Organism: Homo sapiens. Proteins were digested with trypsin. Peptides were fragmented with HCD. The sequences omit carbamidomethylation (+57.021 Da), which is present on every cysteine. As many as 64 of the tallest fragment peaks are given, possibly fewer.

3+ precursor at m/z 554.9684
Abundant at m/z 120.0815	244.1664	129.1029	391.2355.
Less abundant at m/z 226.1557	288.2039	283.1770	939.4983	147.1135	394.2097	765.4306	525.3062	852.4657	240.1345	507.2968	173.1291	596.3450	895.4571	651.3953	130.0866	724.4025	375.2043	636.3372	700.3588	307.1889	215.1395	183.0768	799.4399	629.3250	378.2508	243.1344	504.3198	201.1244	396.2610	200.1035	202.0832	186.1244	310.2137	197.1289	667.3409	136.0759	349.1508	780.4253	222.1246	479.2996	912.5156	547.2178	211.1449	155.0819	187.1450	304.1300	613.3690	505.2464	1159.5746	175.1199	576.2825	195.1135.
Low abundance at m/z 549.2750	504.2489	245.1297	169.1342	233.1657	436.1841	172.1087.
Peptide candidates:
1) PGKLEAQSSNFLFPK (confidence 0.99)
Calculated mass: 1661.8777 Da
Source protein: Pro-interleukin-16 (IL16, Q14005)
Residues: 115-129
Neutral mass: 1661.883 Da
Peak labels: imm. F at 120.0815, y1-H2O at 129.1029, y1-NH3 at 130.0866, y1 at 147.1135, b2 at 155.0819, internal AQ-CO at 172.1087, internal GK at 186.1244, internal AQ at 200.1035, internal SN at 202.0832, internal LE-CO at 215.1395, y2-H2O at 226.1557, internal LE at 243.1344, y2 at 244.1664, internal FP at 245.1297, b3 at 283.1770, internal SNF at 349.1508, internal NFL at 375.2043, b4-H2O at 378.2508, y3 at 391.2355, b4 at 396.2610, internal SSNF at 436.1841, y4 at 504.3198, b5-H2O at 507.2968, b5 at 525.3062, b6 at 596.3450, y5 at 651.3953, b7 at 724.4025, y6 at 765.4306, y7 at 852.4657, y8 at 939.4983, b11 at 1159.5746